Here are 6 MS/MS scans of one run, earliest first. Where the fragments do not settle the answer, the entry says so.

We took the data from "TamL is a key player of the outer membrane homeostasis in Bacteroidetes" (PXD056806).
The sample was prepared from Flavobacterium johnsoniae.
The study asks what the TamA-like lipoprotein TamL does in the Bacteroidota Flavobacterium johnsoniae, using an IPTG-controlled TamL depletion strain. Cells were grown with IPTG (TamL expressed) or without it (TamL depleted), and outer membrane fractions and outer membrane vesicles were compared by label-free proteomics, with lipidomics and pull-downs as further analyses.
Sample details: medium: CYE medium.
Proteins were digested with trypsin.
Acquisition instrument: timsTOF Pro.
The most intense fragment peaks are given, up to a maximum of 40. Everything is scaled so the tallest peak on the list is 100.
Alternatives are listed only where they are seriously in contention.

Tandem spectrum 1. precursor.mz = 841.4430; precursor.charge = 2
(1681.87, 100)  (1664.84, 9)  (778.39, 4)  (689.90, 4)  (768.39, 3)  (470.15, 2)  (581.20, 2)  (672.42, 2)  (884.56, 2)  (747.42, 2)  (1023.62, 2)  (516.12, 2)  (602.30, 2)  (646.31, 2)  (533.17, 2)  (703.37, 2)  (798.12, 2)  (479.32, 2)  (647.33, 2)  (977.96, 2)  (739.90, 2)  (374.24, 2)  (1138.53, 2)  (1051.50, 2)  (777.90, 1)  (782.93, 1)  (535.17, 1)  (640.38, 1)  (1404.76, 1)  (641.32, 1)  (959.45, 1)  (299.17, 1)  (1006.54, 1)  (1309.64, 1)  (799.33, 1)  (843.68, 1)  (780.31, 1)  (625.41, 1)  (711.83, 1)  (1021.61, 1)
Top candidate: GMDNDKHVLQGLINK
Certainty: probable
Competing matches: nothing close
Monoisotopic mass: 1680.8617 Da | Error: +5.8 ppm
Labelled peaks:
(1681.87, 100)[p]  (1664.84, 9)[n/a]  (778.39, 4)[n/a]  (689.90, 4)[y12++]  (768.39, 3)[b14++]  (470.15, 2)[n/a]  (581.20, 2)[n/a]  (672.42, 2)[n/a]  (884.56, 2)[y8]  (747.42, 2)[y13++]  (1023.62, 2)[n/a]  (516.12, 2)[n/a]  (602.30, 2)[n/a]  (646.31, 2)[b12-NH3++]  (533.17, 2)[b5]  (703.37, 2)[n/a]  (798.12, 2)[n/a]  (479.32, 2)[n/a]  (647.33, 2)[n/a]  (977.96, 2)[n/a]  (739.90, 2)[n/a]  (374.24, 2)[y3]  (1138.53, 2)[b10]  (1051.50, 2)[n/a]  (777.90, 1)[n/a]  (782.93, 1)[n/a]  (535.17, 1)[n/a]  (640.38, 1)[n/a]  (1404.76, 1)[n/a]  (641.32, 1)[n/a]  (959.45, 1)[n/a]  (299.17, 1)[n/a]  (1006.54, 1)[n/a]  (1309.64, 1)[n/a]  (799.33, 1)[n/a]  (843.68, 1)[n/a]  (780.31, 1)[b7-H2O]  (625.41, 1)[n/a]  (711.83, 1)[n/a]  (1021.61, 1)[y9]

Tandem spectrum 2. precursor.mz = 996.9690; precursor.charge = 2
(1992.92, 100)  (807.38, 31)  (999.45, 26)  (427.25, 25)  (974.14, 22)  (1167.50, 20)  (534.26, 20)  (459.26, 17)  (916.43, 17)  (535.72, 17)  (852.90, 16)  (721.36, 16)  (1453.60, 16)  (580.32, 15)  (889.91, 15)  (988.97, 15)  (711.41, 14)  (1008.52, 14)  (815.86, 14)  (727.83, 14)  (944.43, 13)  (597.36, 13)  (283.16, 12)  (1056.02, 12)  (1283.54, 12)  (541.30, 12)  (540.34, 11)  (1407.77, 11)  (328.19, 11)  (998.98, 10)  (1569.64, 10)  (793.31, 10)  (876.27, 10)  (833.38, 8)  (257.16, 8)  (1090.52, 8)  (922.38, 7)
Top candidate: DVIVIGGGDTGSDC[Carbamidomethyl]IGTSNR
Certainty: probable
Competing matches: nothing close
Monoisotopic mass: 1991.9218 Da | Error: +0.8 ppm
Labelled peaks:
(1992.92, 100)[p]  (807.38, 31)[y7]  (999.45, 26)[n/a]  (427.25, 25)[b4]  (974.14, 22)[n/a]  (1167.50, 20)[y11]  (534.26, 20)[y5]  (459.26, 17)[n/a]  (916.43, 17)[n/a]  (535.72, 17)[n/a]  (852.90, 16)[n/a]  (721.36, 16)[n/a]  (1453.60, 16)[y15]  (580.32, 15)[n/a]  (889.91, 15)[y18++]  (988.97, 15)[n/a]  (711.41, 14)[b8]  (1008.52, 14)[n/a]  (815.86, 14)[n/a]  (727.83, 14)[n/a]  (944.43, 13)[n/a]  (597.36, 13)[b6]  (283.16, 12)[n/a]  (1056.02, 12)[n/a]  (1283.54, 12)[n/a]  (541.30, 12)[n/a]  (540.34, 11)[b5]  (1407.77, 11)[n/a]  (328.19, 11)[b3]  (998.98, 10)[n/a]  (1569.64, 10)[n/a]  (793.31, 10)[n/a]  (876.27, 10)[n/a]  (833.38, 8)[y17++]  (257.16, 8)[n/a]  (1090.52, 8)[n/a]  (922.38, 7)[n/a]

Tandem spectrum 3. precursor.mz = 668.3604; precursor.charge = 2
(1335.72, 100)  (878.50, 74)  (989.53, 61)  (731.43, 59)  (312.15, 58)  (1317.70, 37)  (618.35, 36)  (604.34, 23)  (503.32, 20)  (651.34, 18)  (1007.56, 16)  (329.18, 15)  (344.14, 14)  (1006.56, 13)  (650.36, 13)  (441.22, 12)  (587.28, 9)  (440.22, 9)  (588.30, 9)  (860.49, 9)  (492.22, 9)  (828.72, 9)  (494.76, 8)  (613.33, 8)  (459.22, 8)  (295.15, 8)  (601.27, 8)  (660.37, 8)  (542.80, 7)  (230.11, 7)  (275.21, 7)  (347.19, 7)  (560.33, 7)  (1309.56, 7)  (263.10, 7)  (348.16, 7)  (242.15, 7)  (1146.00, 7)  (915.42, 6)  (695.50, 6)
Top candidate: ESLQFLDDLKK
Certainty: confident
Competing matches: nothing close
Monoisotopic mass: 1334.7082 Da | Error: -1.4 ppm
Labelled peaks:
(1335.72, 100)[p]  (878.50, 74)[y7]  (989.53, 61)[y8-NH3]  (731.43, 59)[y6]  (312.15, 58)[b3-H2O]  (1317.70, 37)[n/a]  (618.35, 36)[y5]  (604.34, 23)[n/a]  (503.32, 20)[y4]  (651.34, 18)[n/a]  (1007.56, 16)[y8 isotope]  (329.18, 15)[int. SLQ]  (344.14, 14)[n/a]  (1006.56, 13)[y8]  (650.36, 13)[n/a]  (441.22, 12)[n/a]  (587.28, 9)[b5-H2O]  (440.22, 9)[b4-H2O]  (588.30, 9)[n/a]  (860.49, 9)[y7-H2O]  (492.22, 9)[n/a]  (828.72, 9)[n/a]  (494.76, 8)[n/a]  (613.33, 8)[n/a]  (459.22, 8)[n/a]  (295.15, 8)[n/a]  (601.27, 8)[n/a]  (660.37, 8)[n/a]  (542.80, 7)[n/a]  (230.11, 7)[n/a]  (275.21, 7)[y2]  (347.19, 7)[n/a]  (560.33, 7)[y9++]  (1309.56, 7)[n/a]  (263.10, 7)[n/a]  (348.16, 7)[n/a]  (242.15, 7)[n/a]  (1146.00, 7)[n/a]  (915.42, 6)[n/a]  (695.50, 6)[n/a]

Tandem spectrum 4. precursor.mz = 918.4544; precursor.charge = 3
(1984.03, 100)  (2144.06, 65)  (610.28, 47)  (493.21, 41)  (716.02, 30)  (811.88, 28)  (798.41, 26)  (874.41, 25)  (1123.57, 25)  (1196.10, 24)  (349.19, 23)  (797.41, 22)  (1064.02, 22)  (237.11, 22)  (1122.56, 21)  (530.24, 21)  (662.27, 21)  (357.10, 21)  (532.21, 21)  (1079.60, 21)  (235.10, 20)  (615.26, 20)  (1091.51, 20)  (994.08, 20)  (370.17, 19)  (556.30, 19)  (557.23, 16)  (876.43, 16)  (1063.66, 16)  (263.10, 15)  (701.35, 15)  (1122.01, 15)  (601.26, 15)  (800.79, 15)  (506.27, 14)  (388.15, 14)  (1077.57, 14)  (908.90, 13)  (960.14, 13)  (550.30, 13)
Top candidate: unassigned

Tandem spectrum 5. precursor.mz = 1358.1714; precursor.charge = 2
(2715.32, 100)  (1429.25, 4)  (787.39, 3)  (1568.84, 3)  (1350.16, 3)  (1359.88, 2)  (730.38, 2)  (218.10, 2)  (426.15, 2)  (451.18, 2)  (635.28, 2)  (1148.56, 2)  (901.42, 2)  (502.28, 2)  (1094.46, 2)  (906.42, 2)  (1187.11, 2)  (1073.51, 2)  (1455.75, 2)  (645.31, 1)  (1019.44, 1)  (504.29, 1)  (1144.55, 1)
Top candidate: NMVTGAAQMDGAILVVAATDGPMPQTR
Certainty: probable
Competing matches: nothing close
Monoisotopic mass: 2714.3190 Da | Error: +3.4 ppm | Protein: Elongation factor Tu (tuf, A5FIJ9) | Organism: Flavobacterium johnsoniae
Labelled peaks:
(2715.32, 100)[p]  (1429.25, 4)[n/a]  (787.39, 3)[n/a]  (1568.84, 3)[y15]  (1350.16, 3)[n/a]  (1359.88, 2)[n/a]  (730.38, 2)[n/a]  (218.10, 2)[a2]  (426.15, 2)[n/a]  (451.18, 2)[n/a]  (635.28, 2)[n/a]  (1148.56, 2)[n/a]  (901.42, 2)[y8]  (502.28, 2)[n/a]  (1094.46, 2)[n/a]  (906.42, 2)[n/a]  (1187.11, 2)[n/a]  (1073.51, 2)[y10]  (1455.75, 2)[y14]  (645.31, 1)[b7]  (1019.44, 1)[b10]  (504.29, 1)[n/a]  (1144.55, 1)[y11]

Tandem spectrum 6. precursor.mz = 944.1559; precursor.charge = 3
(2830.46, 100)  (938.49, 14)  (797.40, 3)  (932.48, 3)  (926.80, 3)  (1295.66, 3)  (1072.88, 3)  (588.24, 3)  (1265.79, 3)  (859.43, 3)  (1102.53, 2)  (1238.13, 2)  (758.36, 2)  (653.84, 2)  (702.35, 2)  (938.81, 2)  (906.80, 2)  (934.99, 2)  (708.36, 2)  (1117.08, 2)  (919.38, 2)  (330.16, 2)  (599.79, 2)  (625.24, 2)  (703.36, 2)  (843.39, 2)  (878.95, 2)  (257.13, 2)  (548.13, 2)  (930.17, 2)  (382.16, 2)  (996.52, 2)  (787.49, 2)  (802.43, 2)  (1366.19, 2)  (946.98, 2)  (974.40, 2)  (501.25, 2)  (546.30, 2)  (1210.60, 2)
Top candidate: IQNIEELLNGIKDFTEGQKEIDGAR
Certainty: possible
Competing matches: nothing close
Labelled peaks:
(2830.46, 100)[p]  (938.49, 14)[p-NH3+++]  (797.40, 3)[y14++]  (932.48, 3)[n/a]  (926.80, 3)[n/a]  (1295.66, 3)[n/a]  (1072.88, 3)[n/a]  (588.24, 3)[n/a]  (1265.79, 3)[n/a]  (859.43, 3)[n/a]  (1102.53, 2)[y10]  (1238.13, 2)[y22++]  (758.36, 2)[n/a]  (653.84, 2)[n/a]  (702.35, 2)[n/a]  (938.81, 2)[n/a]  (906.80, 2)[n/a]  (934.99, 2)[n/a]  (708.36, 2)[n/a]  (1117.08, 2)[y20++]  (919.38, 2)[n/a]  (330.16, 2)[n/a]  (599.79, 2)[n/a]  (625.24, 2)[n/a]  (703.36, 2)[n/a]  (843.39, 2)[n/a]  (878.95, 2)[n/a]  (257.13, 2)[n/a]  (548.13, 2)[n/a]  (930.17, 2)[n/a]  (382.16, 2)[n/a]  (996.52, 2)[n/a]  (787.49, 2)[n/a]  (802.43, 2)[n/a]  (1366.19, 2)[n/a]  (946.98, 2)[n/a]  (974.40, 2)[n/a]  (501.25, 2)[n/a]  (546.30, 2)[n/a]  (1210.60, 2)[n/a]